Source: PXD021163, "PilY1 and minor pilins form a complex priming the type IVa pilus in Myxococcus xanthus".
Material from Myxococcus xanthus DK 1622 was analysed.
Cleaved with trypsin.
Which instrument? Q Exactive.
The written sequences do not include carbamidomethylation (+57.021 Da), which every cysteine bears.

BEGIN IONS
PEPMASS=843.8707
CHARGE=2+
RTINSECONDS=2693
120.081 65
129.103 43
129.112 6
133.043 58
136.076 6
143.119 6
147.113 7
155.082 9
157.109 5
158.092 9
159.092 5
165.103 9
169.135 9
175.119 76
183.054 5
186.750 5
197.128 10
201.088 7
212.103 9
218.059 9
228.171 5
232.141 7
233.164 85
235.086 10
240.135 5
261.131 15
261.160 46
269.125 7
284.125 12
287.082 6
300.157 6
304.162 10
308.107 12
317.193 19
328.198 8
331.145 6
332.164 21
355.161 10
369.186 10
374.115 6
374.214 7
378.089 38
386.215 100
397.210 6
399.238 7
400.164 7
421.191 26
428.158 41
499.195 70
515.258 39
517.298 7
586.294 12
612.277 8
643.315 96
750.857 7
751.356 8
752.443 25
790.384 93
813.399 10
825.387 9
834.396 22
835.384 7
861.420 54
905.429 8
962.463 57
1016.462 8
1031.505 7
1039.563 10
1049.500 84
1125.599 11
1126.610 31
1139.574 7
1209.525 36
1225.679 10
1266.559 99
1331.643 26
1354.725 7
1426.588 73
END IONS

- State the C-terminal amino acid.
  R, that is, arginine.

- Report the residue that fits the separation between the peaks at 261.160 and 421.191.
  The gap comes to 160.031. The residue that fits is cysteine (C) with carbamidomethylation, residue mass 160.031.

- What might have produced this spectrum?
  1. IFCGCSTAFGAEPNR	99%

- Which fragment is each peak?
  - imm(F), 120.081
- imm(R), 129.112
- imm(C(cam)), 133.043
- y1-H2O+, 157.109
- y1-NH3+, 158.092
- y1+, 175.119
- int AE, 201.088
- int PN, 212.103
- int CG, 218.059
- a2+, 233.164
- b2+, 261.160
- int FC, 308.107
- int GAEP, 355.161
- y3-NH3+, 369.186
- int CGC, 378.089
- y3+, 386.215
- b3+, 421.191
- y4+, 515.258
- y5+, 586.294
- y6+, 643.315
- y7+, 790.384
- y8+, 861.420
- y9+, 962.463
- y10+, 1049.500
- y11+, 1209.525
- y12+, 1266.559
- y13+, 1426.588